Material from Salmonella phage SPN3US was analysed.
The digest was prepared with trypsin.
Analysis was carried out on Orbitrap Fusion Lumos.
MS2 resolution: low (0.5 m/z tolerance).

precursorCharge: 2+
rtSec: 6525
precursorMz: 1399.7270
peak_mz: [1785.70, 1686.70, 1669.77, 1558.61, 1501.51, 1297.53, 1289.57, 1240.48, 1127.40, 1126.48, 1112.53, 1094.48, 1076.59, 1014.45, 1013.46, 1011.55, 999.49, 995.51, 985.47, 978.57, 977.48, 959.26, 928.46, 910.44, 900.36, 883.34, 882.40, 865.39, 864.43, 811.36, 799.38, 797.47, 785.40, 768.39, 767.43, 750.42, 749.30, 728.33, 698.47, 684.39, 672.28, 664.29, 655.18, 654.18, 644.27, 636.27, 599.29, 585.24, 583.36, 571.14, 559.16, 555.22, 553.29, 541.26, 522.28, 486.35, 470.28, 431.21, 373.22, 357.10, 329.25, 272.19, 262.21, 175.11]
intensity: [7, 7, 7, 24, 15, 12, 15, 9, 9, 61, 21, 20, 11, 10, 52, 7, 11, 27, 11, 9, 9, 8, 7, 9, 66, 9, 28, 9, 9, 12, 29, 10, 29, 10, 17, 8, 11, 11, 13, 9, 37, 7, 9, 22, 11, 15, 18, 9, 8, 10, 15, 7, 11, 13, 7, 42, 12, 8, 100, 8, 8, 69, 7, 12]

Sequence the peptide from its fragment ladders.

Since the precursor at m/z 1399.7270 has charge 2+, its neutral mass is 2797.439 Da.

y ladder from the C-terminus, baseline water + proton = 19.018:
y2 272.19: +253.17 = a gap that fits P + R (order open)
y3 373.22: +101.03 = T
y4 486.35: +113.13 = L/I
y5 599.29: +112.94 = L/I
y6 728.33: +129.04 = E
y7 799.38: +71.05 = A
y8 928.46: +129.08 = E
y10 1126.48: +198.02 = a gap that fits P + T, or V + V (order open)
y11 1289.57: +163.09 = Y
y ion 1558.61: +269.04 = a gap that fits L/I + R (order open)
y ion 1686.70: +128.09 = K/Q
y ion 1785.70: +99.00 = V
Difference between MH+ and the last y ion: 1012.75 = a gap, not read here

b series, reading in from the N-terminus, initial value a proton (1.007):
b ion 431.21: +430.20 = a gap, not read here
b ion 559.16: +127.95 = K/Q
b ion 672.28: +113.12 = L/I
b ion 785.40: +113.12 = L/I
b ion 900.36: +114.96 = D
b ion 1013.46: +113.10 = L/I
b ion 1112.53: +99.07 = V
b ion 1240.48: +127.95 = K/Q
b ion 1297.53: +57.05 = G

b 1297.53 plus y 1289.57 differs from the neutral mass plus two protons by 212.35 = a gap that fits D + P, or L/I + V (order open)

The steps fix {430.20}(K/Q)LLDLV(K/Q)G{212.35}Y{198.02}EAELLT{253.17}, where a mass stands for residues that they leave open. I and L are not distinguished.

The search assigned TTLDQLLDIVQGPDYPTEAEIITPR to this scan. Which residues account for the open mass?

430.20 = TTLD (calculated 430.206)
212.35 = PD (calculated 212.080)
198.02 = PT (calculated 198.100)
253.17 = PR (calculated 253.154)
Whole peptide: calculated 2797.439 Da, measured 2797.439.

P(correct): 99%
Assigned peaks: 272.19 is y2, 373.22 is y3, 486.35 is y4, 599.29 is y5, 728.33 is y6, 799.38 is y7, 928.46 is y8, 1126.48 is y10, 1289.57 is y11, 1558.61 is y14, 1686.70 is y15, 1785.70 is y16, 431.21 is b4, 559.16 is b5, 672.28 is b6, 785.40 is b7, 900.36 is b8, 1013.46 is b9, 1112.53 is b10, 1240.48 is b11, 1297.53 is b12, 910.44 is y8-H2O, 1011.55 is y9-H2O, 1669.77 is y15-NH3, 541.26 is b5-H2O, 654.18 is b6-H2O, 767.43 is b7-H2O, 882.40 is b8-H2O, 995.51 is b9-H2O, 1094.48 is b10-H2O, 644.27 is a6, 985.47 is a9, 175.11 is y1 or a2, 1014.45 is b9 13C, 1127.40 is y10 13C